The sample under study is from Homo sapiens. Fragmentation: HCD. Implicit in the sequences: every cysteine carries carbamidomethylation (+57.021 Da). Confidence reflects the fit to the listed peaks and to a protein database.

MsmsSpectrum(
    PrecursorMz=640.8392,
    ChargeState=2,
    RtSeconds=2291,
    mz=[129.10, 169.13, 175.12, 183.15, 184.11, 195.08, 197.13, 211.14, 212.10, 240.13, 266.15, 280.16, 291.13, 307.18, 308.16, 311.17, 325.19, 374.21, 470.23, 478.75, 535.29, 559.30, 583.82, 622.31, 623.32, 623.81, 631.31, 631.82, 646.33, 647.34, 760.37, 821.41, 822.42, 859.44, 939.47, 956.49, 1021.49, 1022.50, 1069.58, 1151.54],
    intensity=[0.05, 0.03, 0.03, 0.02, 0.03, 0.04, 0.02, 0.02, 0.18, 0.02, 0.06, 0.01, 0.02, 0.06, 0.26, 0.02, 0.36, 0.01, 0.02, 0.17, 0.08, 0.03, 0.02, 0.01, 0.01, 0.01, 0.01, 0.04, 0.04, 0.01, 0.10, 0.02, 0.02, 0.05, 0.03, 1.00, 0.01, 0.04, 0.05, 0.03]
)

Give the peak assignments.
[(175.12, "y1 +R"), (374.21, "y3 +AQ"), (559.30, "y5 +GQ"), (646.33, "y6 +S"), (760.37, "y7 +N"), (859.44, "y8 +V"), (956.49, "y9 +P"), (478.75, "y9²⁺"), (1069.58, "y10 +L"), (535.29, "y10²⁺"), (583.82, "y11²⁺ +P"), (212.10, "b2 +NP"), (325.19, "b3 +L"), (939.47, "y9-NH3"), (470.23, "y9-NH3²⁺"), (195.08, "b2-NH3"), (307.18, "b3-H2O"), (308.16, "b3-NH3"), (184.11, "a2"), (169.13, "int. PV-CO"), (183.15, "int. PL-CO"), (197.13, "int. PV"), (211.14, "int. PL"), (311.17, "int. PVN")]

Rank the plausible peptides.
NPLPVNSGQAQR
Confidence: 99%

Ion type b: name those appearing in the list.
b2 and b3.

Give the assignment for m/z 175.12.
The annotation at m/z 175.12 is y1, which stands for the last residue (R), charge 1+.